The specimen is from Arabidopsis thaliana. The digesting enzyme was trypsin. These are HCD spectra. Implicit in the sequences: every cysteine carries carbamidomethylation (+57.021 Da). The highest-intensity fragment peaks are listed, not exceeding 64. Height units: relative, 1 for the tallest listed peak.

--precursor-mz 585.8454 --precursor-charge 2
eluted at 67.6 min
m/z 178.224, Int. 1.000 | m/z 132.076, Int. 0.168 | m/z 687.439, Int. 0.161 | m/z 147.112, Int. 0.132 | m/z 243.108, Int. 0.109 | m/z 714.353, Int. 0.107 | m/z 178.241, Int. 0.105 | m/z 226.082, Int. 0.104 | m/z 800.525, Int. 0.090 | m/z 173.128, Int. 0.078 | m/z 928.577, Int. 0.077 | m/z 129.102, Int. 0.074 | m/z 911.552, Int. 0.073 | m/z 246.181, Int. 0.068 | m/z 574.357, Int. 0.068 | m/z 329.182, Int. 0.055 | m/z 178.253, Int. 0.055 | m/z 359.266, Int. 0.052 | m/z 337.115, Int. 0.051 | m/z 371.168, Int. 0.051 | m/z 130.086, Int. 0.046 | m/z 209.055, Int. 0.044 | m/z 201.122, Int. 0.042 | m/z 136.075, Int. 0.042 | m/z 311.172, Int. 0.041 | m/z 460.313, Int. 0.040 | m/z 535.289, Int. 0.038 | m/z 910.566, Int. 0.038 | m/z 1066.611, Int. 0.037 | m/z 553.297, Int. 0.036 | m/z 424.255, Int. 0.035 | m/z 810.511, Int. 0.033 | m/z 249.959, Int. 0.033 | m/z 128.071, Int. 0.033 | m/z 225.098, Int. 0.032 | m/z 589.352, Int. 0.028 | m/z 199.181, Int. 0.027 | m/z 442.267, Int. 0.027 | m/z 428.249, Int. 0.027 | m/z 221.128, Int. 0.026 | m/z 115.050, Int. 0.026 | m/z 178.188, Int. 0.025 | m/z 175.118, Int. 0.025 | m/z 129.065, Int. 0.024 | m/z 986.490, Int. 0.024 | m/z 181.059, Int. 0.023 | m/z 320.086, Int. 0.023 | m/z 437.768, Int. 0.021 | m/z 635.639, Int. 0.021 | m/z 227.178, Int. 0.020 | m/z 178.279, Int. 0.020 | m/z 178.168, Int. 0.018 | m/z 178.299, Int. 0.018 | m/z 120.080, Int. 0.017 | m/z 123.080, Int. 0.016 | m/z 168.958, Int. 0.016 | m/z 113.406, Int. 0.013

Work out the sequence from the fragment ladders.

The neutral mass calculated from the precursor m/z 585.8454 and charge 2+ is 1169.676 Da.

Stepping through the y ions from the C-terminus, beginning from water plus a proton (19.018):
y1 147.112: +128.094 = K
y2 246.181: +99.069 = V
y3 359.266: +113.085 = L/I
y4 460.313: +101.047 = T
y5 574.357: +114.044 = N
y6 687.439: +113.082 = L/I
y7 800.525: +113.086 = L/I
y8 928.577: +128.052 = Q
From the end of the y ladder to the whole peptide (MH+): 242.11 = a gap, perhaps N + Q

b ladder as read from the N-terminus, with a proton (1.007) as the base:
b2 243.108: +242.101 = a gap, perhaps N + Q
b3 371.168: +128.060 = Q

So far the sequence reads [242.101]QLLNTLVK, with masses in place of the unread parts. I and L are not distinguished.

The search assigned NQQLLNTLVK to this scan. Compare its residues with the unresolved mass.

242.101: NQ, 242.102 by calculation
Total: 1169.677 Da calculated, 1169.676 Da from the precursor.

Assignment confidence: 99%
What each peak is: y6 (687.44); y1 (147.11); b2 (243.11); b2-NH3 (226.08); y7 (800.53); y8 (928.58); y1-H2O (129.10); y8-NH3 (911.55); y2 (246.18); y5 (574.36); LNT internal (329.18); y3 (359.27); b3 (371.17); y1-NH3 (130.09); LNT-H2O internal (311.17); y4 (460.31); y8-H2O (910.57); b2-H2O (225.10); LLNT internal (442.27); NTLV internal (428.25)